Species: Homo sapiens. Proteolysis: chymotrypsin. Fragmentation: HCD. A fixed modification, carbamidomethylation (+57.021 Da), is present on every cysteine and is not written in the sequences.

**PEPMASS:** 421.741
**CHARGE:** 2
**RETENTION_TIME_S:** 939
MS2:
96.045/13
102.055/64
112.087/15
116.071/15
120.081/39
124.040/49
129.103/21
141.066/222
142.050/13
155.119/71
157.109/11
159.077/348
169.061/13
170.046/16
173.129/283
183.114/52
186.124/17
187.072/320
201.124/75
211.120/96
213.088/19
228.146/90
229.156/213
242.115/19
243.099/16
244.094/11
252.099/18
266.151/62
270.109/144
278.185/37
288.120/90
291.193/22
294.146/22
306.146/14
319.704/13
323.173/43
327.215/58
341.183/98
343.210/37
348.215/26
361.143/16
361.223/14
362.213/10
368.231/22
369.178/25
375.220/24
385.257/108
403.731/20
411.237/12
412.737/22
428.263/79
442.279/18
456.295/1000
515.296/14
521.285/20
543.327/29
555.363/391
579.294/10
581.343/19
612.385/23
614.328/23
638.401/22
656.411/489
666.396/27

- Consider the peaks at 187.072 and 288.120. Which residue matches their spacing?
  The separation is 101.048, consistent with threonine (T) at residue mass 101.048.

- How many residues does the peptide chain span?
  8 amino acid residues.

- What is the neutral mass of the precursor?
  With 1.00728 as the proton mass, (m/z − 1.00728) × 2 = 841.467 Da.

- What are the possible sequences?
  GETVARPL
ID confidence: 0.99

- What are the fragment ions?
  {"y_2": 229.16, "y_3": 385.26, "y_4": 456.30, "y_5": 555.36, "y_5^2+": 278.19, "y_6": 656.41, "b_2": 187.07, "b_3": 288.12, "b_6": 614.33, "y_3-NH3": 368.23, "y_6-H2O": 638.40, "y_6-H2O^2+": 319.70, "b_2-H2O": 169.06, "b_3-H2O": 270.11, "b_4-H2O": 369.18, "a_2": 159.08, "parent-H2O^2+": 412.74, "int(TV-CO)": 173.13, "int(TV-H2O)": 183.11, "int(TV)": 201.12, "int(AR)": 228.15, "int(VAR)": 327.22, "int(TVAR)": 428.26, "imm. E": 102.06, "imm. R-NH3": 112.09}